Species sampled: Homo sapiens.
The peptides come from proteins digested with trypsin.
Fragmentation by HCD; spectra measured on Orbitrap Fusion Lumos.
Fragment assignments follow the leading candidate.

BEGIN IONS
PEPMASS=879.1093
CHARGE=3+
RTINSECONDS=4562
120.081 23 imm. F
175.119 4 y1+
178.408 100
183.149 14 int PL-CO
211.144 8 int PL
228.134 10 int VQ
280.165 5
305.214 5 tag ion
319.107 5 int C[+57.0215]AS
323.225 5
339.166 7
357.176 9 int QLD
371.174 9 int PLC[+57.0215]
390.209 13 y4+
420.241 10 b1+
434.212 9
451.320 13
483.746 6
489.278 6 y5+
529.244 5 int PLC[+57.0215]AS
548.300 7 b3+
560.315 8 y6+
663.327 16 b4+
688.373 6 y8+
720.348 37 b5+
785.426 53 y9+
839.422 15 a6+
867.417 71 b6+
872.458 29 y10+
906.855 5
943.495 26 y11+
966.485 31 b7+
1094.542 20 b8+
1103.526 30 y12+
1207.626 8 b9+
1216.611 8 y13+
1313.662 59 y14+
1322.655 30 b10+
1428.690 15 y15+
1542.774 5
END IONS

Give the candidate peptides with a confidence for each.
[+304.2071]-DGADGFVQLDPLC[+57.0215]ASPGAAVGASR (99%)

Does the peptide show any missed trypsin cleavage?
There are none.

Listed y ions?
y1, y4, y5, y6, y8, y9, y10, y11, y12, y13, y14 and y15.

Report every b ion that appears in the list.
b1, b3, b4, b5, b6, b7, b8, b9 and b10.